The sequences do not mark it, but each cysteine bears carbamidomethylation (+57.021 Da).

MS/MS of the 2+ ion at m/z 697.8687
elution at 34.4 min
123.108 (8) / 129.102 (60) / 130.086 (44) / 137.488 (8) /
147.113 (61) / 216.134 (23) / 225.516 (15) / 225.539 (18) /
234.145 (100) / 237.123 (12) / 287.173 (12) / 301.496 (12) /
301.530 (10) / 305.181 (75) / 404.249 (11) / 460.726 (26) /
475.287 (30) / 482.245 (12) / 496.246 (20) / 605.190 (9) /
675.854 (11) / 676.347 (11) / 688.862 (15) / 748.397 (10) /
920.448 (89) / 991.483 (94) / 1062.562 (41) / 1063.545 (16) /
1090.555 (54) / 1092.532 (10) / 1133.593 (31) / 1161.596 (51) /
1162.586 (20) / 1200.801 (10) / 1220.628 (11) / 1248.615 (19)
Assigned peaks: y1-H2O+ 129.102; y1-NH3+ 130.086; y1+ 147.113; y2-H2O+ 216.134; y2+ 234.145; a2+ 237.123; y3-H2O+ 287.173; y3+ 305.181; y4+ 404.249; b8++ 460.726; y5+ 475.287; b9++ 496.246; parent-H2O++ 688.862; b6+ 748.397; b8+ 920.448; b9+ 991.483; a10+ 1062.562; b10+ 1090.555; a11+ 1133.593; b11+ 1161.596; a12+ 1220.628; b12+ 1248.615
Rank 1: TYRDVLGDAVASK (high)
Mods: none
Monoisotopic mass: 1393.7201 Da
Mass error: +1.9 ppm
Intensity explained: 84%
Bond coverage: 6 of 12
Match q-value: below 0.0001
Protein: SalK (OGH68_14355, A0ABY6I6C0)
Protein positions: 110-122
Protein's organism: Streptomyces peucetius
Observed mass: 1393.723 Da
Order not fixed by the main ion series: T1-L6, G7-D8

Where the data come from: The biological source of the sample is Streptomyces peucetius subsp. caesius. Enzyme used for proteolysis: trypsin. These are HCD spectra acquired on Q Exactive HF.